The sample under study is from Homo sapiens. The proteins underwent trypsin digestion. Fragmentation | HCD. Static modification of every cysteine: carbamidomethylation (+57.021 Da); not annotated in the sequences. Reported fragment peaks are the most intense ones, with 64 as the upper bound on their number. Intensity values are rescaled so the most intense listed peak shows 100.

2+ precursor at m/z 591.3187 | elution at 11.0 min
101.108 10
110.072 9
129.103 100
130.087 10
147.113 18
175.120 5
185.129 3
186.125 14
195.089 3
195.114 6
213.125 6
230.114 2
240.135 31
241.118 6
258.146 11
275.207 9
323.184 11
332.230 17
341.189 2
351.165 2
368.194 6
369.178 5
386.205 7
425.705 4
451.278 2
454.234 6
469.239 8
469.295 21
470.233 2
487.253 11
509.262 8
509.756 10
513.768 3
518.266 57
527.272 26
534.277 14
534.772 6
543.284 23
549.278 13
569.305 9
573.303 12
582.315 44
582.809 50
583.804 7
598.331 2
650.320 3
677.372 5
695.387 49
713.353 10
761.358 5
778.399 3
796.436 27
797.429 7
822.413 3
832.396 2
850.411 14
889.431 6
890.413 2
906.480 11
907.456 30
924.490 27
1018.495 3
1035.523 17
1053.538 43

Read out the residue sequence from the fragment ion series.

Precursor (2+) at m/z 591.3187: neutral mass 1180.623 Da.

The y-ion series, read from the C-terminus, with a start of 19.018 (water plus a proton):
y1 147.113: +128.095 = K
y2 275.207: +128.094 = K
y3 332.230: +57.023 = G
y4 469.295: +137.065 = H
y5 598.331: +129.036 = E
y6 695.387: +97.056 = P
y7 796.436: +101.049 = T
y8 924.490: +128.054 = Q
y9 1053.538: +129.048 = E
Interval from the last y ion to the full peptide (MH+): 128.09 = K

b series, read from the N-terminus, beginning at a proton (1.007):
b2 258.146: +257.139 = a gap that could be E + K, or R + T
b3 386.205: +128.059 = Q
b4 487.253: +101.048 = T
b6 713.353: +226.100 = a gap that could be E + P
b7 850.411: +137.058 = H
b9 1035.523: +185.112 = a gap that could be G + K
Step from the final b ion to the whole peptide (MH+ - H2O): 128.10 = K

The match is the peptide KEQTPEHGKK. Its calculated mass is 1180.620 Da.

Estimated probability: 99%
Identified fragments:
m/z 129.103: y1-H2O
m/z 518.266: b9 2+
m/z 582.809: precursor-NH3 2+
m/z 695.387: y6
m/z 582.315: precursor-H2O 2+
m/z 1053.538: y9
m/z 240.135: b2-H2O
m/z 907.456: y8-NH3
m/z 796.436: y7
m/z 924.490: y8
m/z 527.272: y9 2+
m/z 469.295: y4
m/z 147.113: y1
m/z 332.230: y3
m/z 1035.523: b9
m/z 850.411: b7
m/z 186.125: internal-GK
m/z 549.278: internal-PEHGK
m/z 906.480: y8-H2O
m/z 487.253: b4
m/z 258.146: b2
m/z 323.184: internal-HGK
m/z 101.108: a1
m/z 130.087: y1-NH3
m/z 509.756: b9-NH3 2+
m/z 713.353: b6
m/z 110.072: imm(H)
m/z 275.207: y2
m/z 509.262: b9-H2O 2+
m/z 469.239: b4-H2O
m/z 386.205: b3
m/z 241.118: b2-NH3
m/z 454.234: y8-NH3 2+
m/z 368.194: b3-H2O
m/z 369.178: b3-NH3
m/z 677.372: y6-H2O
m/z 425.705: b7 2+
m/z 195.089: internal-HG
m/z 822.413: a7
m/z 1018.495: b9-NH3
m/z 470.233: b4-NH3
m/z 832.396: b7-H2O
m/z 890.413: b8-NH3
m/z 230.114: internal-QT
m/z 598.331: y5
m/z 451.278: y4-H2O